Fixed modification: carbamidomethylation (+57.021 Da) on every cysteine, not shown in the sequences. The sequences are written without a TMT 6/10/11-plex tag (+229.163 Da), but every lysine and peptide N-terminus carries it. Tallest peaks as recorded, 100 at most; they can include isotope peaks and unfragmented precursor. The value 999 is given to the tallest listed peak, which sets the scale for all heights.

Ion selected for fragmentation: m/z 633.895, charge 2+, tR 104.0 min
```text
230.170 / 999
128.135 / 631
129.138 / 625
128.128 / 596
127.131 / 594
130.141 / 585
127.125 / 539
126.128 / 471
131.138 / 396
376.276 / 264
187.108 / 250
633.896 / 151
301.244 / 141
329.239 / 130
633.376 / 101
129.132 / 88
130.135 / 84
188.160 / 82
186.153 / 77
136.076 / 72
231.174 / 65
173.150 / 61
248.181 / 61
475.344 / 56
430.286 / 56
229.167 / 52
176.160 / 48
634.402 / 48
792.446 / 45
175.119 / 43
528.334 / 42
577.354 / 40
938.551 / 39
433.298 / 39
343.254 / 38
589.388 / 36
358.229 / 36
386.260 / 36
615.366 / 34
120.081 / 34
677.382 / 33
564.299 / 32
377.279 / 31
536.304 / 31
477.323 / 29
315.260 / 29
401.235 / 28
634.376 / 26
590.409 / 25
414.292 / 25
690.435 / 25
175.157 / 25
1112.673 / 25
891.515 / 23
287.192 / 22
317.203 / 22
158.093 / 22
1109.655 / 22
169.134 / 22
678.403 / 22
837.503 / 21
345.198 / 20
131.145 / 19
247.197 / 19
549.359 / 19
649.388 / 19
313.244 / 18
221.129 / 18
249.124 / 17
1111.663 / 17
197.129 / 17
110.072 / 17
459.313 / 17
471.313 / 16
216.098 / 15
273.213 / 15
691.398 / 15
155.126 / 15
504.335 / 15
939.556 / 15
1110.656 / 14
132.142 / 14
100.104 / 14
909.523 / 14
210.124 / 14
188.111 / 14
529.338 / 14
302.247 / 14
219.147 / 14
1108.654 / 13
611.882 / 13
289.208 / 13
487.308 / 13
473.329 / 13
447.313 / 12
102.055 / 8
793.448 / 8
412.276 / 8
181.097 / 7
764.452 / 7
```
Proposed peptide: VTFTNVK (99%)
Modified residues: only the fixed ones
Molecular formula: C53[13C]8H101N11[15N]2O15
Bond coverage: 6 of 6
Observed mass: 1265.775 Da
Peak assignments:
376.276,y1
475.344,y2
589.388,y3
690.435,y4
837.503,y5
938.551,y6
329.239,b1
430.286,b2
577.354,b3
678.403,b4
792.446,b5
891.515,b6
412.276,b2-H2O
301.244,a1
549.359,a3
764.452,a5
633.896,p²⁺
120.081,F immonium
230.170,whole tag
126.128,reporter
127.125,reporter
127.131,reporter
128.128,reporter
128.135,reporter
129.132,reporter
129.138,reporter
130.135,reporter
130.141,reporter
131.138,reporter
131.145,reporter
132.142,reporter iso1
231.174,whole tag iso1
302.247,a1 iso1
377.279,y1 iso1
634.402,p²⁺ iso1
793.448,b5 iso1
939.556,y6 iso1

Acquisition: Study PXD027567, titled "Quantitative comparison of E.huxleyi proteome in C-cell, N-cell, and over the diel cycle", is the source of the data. Sample: Emiliania huxleyi. Quantitative TMT proteomics of whole-cell Emiliania huxleyi proteome over a 24 hour light/dark cycle, and comparing calcifying C-cells with non-calcifying N-cells. The design samples time points across the diel cycle. Cleaved with trypsin. The peptide ions were fragmented by HCD; the mass spectrometer was Q Exactive HF.